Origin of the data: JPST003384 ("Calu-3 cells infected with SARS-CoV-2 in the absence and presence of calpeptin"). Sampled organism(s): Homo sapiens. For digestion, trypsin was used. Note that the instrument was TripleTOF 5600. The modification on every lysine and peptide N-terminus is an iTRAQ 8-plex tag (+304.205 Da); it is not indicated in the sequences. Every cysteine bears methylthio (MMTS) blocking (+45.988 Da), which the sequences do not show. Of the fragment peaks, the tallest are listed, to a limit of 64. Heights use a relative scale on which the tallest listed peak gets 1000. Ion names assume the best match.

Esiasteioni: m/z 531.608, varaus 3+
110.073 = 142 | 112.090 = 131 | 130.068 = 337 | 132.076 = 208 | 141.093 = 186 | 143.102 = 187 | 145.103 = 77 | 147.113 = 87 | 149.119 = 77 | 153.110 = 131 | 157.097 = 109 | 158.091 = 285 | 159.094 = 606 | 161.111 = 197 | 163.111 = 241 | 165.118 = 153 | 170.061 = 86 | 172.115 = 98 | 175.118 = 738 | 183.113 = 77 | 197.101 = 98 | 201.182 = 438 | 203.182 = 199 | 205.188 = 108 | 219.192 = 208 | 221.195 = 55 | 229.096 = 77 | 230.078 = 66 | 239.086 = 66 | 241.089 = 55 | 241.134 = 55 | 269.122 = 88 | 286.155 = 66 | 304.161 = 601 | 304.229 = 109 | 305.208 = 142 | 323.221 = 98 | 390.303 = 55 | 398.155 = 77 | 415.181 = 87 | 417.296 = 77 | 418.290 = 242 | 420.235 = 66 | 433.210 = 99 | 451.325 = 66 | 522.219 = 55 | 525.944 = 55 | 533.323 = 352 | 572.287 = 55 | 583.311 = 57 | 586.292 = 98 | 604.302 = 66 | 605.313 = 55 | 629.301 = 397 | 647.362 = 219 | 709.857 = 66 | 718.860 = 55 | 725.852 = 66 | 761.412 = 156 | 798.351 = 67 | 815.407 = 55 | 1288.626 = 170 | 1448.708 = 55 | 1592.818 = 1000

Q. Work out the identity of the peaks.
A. 175.118: y1 +R | 304.161: y2 +E | 433.210: y3 +E | 418.290: b1 +L | 533.323: b2 +D | 647.362: b3 +N | 761.412: b4 +N | 709.857: b9^2 | 158.091: y1-17 | 286.155: y2-18 | 572.287: y4-17 | 629.301: y5-17 | 390.303: a1 | 159.094: immonium W

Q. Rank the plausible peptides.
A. LDNNWGREER
Est. probability: 0.99

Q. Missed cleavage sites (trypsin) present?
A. 1 in total, after R7.